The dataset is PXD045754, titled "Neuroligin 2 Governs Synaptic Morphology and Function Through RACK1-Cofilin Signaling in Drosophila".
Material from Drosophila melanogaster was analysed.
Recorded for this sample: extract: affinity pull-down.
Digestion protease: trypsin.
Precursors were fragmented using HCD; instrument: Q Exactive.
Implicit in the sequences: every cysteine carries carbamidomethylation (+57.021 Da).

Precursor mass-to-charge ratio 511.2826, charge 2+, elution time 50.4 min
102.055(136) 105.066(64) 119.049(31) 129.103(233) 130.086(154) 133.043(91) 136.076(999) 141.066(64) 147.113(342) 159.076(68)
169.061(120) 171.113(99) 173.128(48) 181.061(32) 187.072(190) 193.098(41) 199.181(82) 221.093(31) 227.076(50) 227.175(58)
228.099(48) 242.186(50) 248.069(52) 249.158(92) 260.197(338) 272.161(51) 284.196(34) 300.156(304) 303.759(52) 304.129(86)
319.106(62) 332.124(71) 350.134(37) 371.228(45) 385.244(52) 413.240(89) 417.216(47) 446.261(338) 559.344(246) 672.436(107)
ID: EGYLLGEIK (99%)
Mods: none
Formula: C47H76N10O15
Mass error: +1.5 ppm
Share of listed intensity explained: 80%
Bond coverage: 6 of 8
Measured neutral mass: 1020.551 Da
Order not shown by the fragments: E1-G2, G6-E7
Peaks accounted for: 147.113 y1, 260.197 y2, 446.261 y4, 559.344 y5, 187.072 b2, 350.134 b3, 129.103 y1-H2O, 130.086 y1-NH3, 242.186 y2-H2O, 371.228 y3-H2O, 169.061 b2-H2O, 332.124 b3-H2O, 102.055 a1, 159.076 a2, 171.113 internal LG, 193.098 internal GY-CO, 199.181 internal LL-CO, 221.093 internal GY, 227.175 internal LL, 284.196 internal LLG, 300.156 internal LGE, 413.240 internal LLGE, 136.076 imm(Y)